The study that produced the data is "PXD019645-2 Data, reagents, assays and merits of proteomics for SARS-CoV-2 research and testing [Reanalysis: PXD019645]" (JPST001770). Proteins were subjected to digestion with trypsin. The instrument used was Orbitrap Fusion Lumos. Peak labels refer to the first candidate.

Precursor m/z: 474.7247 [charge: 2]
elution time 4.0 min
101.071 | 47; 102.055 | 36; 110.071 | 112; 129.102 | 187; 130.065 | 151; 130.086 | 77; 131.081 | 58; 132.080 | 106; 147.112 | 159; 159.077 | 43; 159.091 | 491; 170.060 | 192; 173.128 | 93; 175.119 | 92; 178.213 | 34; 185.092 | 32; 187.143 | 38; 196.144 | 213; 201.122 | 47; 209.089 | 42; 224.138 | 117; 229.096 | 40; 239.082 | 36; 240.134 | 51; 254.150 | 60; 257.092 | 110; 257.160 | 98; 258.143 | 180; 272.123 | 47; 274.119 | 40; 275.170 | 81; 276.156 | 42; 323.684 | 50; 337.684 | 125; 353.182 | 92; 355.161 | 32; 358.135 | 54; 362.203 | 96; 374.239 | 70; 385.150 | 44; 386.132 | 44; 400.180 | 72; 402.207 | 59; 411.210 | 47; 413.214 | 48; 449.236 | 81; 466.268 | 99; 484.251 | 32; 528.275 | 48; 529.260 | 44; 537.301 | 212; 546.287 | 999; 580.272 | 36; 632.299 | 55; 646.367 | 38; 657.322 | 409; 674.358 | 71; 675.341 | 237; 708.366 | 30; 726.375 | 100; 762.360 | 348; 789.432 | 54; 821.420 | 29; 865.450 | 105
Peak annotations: 101.071 (Imm-Q) | 102.055 (Imm-E) | 129.102 (y1-18) | 130.086 (y1-17) | 147.112 (y1) | 159.091 (Imm-W) | 185.092 (int PS) | 257.160 (y2-18) | 258.143 (y2-17) | 272.123 (int PSS) | 274.119 (b2) | 275.170 (y2) | 362.203 (y3) | 385.150 (b3-18) | 400.180 (int PSSQ) | 449.236 (y4) | 528.275 (y5-18) | 529.260 (y5-17) | 546.287 (y5) | 657.322 (y6-18) | 762.360 (y7)
Best hit: WSEPSSQK - 0.99
Calculated mass: 947.4349 Da
Bonds covered: 7 of 7
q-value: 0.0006
Stretches of unproven order: none